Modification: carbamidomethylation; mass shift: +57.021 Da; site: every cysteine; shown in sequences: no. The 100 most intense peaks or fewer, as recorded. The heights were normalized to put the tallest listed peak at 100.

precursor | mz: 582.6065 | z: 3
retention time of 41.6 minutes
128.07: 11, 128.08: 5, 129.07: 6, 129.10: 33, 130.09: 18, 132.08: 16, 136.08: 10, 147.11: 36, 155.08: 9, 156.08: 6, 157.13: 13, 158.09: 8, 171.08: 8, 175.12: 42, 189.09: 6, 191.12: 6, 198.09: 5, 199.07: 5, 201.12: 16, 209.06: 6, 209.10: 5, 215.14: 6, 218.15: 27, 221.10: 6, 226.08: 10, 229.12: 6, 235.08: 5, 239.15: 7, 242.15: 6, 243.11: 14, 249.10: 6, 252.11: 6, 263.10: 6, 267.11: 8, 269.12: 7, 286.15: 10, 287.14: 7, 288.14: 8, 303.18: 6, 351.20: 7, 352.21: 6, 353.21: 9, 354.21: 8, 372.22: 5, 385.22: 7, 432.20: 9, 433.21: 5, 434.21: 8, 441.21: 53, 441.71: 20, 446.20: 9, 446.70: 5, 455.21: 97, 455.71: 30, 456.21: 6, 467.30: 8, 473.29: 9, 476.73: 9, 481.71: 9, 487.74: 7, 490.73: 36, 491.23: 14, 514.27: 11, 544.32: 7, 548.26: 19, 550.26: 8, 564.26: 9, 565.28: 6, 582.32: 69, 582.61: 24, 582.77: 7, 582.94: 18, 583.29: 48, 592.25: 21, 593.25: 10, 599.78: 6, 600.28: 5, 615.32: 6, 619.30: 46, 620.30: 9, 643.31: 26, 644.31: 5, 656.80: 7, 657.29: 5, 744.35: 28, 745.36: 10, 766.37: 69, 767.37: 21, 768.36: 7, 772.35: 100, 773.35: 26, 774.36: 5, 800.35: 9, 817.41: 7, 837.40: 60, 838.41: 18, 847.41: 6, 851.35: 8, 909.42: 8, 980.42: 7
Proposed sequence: VREEEEHAFANMQR
Certainty: 99%
Other candidates: none in contention
Monoisotopic mass: 1744.7951 Da; Precursor error: +1.5 ppm; Cleavages seen: 11 of 13; Source protein: Myosin-11 (nmy-1, Q20641); Location: 1294-1307; Neutral mass: 1744.798 Da; Order not shown by the fragments: V1-E3
Fragment annotation:
y1 175.12
y2 303.18
y3 434.21
y4 548.26
y5 619.30
y6 766.37
y7 837.40
y8²⁺ 487.74
b3 385.22
b4 514.27
b5 643.31
b6 772.35
b7 909.42
b7²⁺ 455.21
b8²⁺ 490.73
b9²⁺ 564.26
b10²⁺ 599.78
b11²⁺ 656.80
y1-NH3 158.09
y2-NH3 286.15
b2-NH3 239.15
b7-H2O²⁺ 446.20
b7-NH3²⁺ 446.70
a6 744.35
parent³⁺ 582.61
HA internal 209.10
EH-H2O internal 249.10
EH internal 267.11
b7²⁺ M+1 455.71
b7²⁺ M+2 456.21
b8²⁺ M+1 491.23
parent³⁺ M+1 582.94
b10²⁺ M+1 600.28
y5 M+1 620.30
b5 M+1 644.31
y6 M+1 767.37
b6 M+1 773.35
b6 M+2 774.36
y7 M+1 838.41

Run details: The study covers Caenorhabditis elegans and Homo sapiens. Digestion was done with trypsin. The measurements used Q Exactive HF as the mass spectrometer and HCD for fragmentation.